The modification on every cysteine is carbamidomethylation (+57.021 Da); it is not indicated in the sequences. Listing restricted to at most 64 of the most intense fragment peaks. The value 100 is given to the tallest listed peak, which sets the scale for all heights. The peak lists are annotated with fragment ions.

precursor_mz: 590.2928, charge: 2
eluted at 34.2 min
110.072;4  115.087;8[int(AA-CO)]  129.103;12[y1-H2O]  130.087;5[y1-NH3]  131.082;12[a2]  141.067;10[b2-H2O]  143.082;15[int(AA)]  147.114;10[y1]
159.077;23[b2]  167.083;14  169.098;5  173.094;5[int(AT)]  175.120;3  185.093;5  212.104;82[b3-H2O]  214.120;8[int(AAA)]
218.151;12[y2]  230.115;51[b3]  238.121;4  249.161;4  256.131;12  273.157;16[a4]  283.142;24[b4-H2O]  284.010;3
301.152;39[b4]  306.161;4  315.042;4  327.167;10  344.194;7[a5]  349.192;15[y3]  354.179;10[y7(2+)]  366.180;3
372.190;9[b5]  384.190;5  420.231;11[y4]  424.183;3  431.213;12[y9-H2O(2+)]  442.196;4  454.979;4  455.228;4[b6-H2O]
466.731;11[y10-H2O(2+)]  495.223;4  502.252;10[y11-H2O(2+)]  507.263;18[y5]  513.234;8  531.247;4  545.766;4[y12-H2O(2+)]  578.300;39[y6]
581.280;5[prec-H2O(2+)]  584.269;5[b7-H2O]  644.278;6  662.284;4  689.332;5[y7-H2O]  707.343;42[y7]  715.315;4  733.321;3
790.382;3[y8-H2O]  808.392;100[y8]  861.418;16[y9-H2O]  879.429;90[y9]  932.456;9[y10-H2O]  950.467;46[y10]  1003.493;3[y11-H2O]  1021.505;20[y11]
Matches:
#1 ASAAATEASAMAK | 99%
Mods: none
Error: +9.2 ppm
Species: Homo sapiens

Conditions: The origin of the sample is Homo sapiens. These are HCD spectra.